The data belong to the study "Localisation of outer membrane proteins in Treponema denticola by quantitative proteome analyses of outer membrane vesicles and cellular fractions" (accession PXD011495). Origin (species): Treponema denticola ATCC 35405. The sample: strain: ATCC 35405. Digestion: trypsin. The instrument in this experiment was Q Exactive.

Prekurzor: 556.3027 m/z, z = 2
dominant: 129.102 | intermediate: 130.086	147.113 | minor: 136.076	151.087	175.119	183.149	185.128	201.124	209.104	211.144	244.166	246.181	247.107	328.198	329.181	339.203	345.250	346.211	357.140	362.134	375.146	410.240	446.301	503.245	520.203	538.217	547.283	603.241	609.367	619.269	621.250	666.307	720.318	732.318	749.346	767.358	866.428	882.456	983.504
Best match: KTGTDYTVVK 99%
Mods: none; Calculated mass: 1110.5921 Da; Precursor error: -1.1 ppm; Explained intensity: 63%; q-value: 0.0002; Protein's organism: Treponema denticola
What each peak is:
y1-H2O 129.102
y1-NH3 130.086
Imm-Y 136.076
y1 147.113
y2 246.181
y3 345.250
y4 446.301
b5 503.245
y5 609.367
b6 666.307
b7-H2O 749.346
b7 767.358
b8 866.428
y8 882.456
y9 983.504